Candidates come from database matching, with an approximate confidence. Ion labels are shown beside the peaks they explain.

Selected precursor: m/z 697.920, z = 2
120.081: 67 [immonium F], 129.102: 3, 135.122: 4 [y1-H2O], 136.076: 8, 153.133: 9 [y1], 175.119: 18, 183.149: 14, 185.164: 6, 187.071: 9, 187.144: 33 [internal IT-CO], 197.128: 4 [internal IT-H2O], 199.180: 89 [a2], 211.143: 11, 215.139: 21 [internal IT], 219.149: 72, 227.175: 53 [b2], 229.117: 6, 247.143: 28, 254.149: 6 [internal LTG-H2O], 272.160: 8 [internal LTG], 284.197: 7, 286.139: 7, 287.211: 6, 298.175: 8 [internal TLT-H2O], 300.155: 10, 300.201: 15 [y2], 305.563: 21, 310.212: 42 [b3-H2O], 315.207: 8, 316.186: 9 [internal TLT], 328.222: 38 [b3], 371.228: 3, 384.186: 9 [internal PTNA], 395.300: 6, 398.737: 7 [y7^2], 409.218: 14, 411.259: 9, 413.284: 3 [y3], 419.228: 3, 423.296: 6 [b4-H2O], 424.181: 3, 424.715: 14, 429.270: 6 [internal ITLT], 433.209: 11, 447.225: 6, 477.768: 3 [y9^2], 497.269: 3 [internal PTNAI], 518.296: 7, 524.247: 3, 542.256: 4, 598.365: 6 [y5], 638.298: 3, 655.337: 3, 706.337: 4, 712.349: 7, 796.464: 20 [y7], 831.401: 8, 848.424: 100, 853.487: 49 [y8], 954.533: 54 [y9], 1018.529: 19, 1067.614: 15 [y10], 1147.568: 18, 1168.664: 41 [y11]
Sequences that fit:
1. IITLTGPTNAIFK(+6.02)	99%
PTMs: a heavy SILAC label on K13 | Matched intensity: 57% | Protein match: Poly(rC)-binding protein 1 (Pcbp1, P60335) | Organism: Mus musculus

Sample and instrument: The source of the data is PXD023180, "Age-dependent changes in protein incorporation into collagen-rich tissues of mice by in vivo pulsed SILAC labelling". Species: Mus musculus. The protein sample was treated with trypsin for digestion. Fragmentation was carried out by HCD.